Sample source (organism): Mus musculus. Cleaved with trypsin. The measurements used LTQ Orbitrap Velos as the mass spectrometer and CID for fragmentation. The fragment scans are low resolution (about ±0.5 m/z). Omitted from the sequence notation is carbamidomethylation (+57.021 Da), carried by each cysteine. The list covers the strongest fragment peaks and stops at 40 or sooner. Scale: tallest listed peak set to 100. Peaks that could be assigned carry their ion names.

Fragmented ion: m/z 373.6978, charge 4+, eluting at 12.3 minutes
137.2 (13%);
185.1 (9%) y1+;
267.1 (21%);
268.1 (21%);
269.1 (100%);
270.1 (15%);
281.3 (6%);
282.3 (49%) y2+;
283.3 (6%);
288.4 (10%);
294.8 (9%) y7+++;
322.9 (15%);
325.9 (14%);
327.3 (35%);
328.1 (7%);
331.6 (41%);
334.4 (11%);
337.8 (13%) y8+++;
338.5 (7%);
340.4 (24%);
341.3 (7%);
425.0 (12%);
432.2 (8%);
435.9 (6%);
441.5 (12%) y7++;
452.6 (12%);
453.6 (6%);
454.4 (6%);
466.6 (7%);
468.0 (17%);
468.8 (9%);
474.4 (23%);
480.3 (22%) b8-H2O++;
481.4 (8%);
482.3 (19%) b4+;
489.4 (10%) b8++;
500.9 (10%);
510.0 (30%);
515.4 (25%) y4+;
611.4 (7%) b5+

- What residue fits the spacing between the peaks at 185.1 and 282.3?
  They sit 97.2 apart, and that matches proline (P) (residue mass 97.1).

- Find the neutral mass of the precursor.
  1490.762 Da, calculated as (m/z − 1.00728) × 4.

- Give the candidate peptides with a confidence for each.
  ADR[+10.0083]EEHTQPK[+8.0142]PR[+10.0083], high, 99%